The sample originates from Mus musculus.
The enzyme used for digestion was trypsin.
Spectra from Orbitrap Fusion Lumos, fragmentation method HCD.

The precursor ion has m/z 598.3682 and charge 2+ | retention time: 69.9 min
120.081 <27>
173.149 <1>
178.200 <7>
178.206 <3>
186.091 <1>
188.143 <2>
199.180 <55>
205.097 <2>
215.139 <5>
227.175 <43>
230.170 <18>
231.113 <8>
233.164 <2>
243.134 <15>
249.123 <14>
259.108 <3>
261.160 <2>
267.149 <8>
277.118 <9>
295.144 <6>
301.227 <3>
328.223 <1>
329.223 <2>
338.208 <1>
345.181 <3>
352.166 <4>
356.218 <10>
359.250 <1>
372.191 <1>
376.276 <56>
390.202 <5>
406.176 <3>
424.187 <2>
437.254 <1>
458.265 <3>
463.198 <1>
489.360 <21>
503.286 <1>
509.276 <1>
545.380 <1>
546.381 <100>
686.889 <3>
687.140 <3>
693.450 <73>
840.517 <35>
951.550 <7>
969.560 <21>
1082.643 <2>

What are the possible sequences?
ILEFFGLK[+229.1629] (99%)

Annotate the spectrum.
120.081: Imm-F; 199.180: a2; 205.097: int(FG); 215.139: int(LE-28); 227.175: b2; 230.170: whole tag; 243.134: int(LE); 249.123: int(EF-28); 259.108: int(EF-18); 267.149: int(FF-28); 277.118: int(EF); 295.144: int(FF); 328.223: a3; 338.208: b3-18; 352.166: int(FFG); 356.218: b3; 359.250: y1-17; 372.191: int(LEF-18); 376.276: y1; 390.202: int(LEF); 406.176: int(EFF-18); 424.187: int(EFF); 489.360: y2; 503.286: b4; 546.381: y3; 693.450: y4; 840.517: y5; 951.550: y6-18; 969.560: y6; 1082.643: y7

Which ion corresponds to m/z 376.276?
For m/z 376.276, the assignment is y1: the last residue (K), charge 1+.

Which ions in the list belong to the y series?
y1, y2, y3, y4, y5, y6 and y7.

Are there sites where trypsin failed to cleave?
None were missed.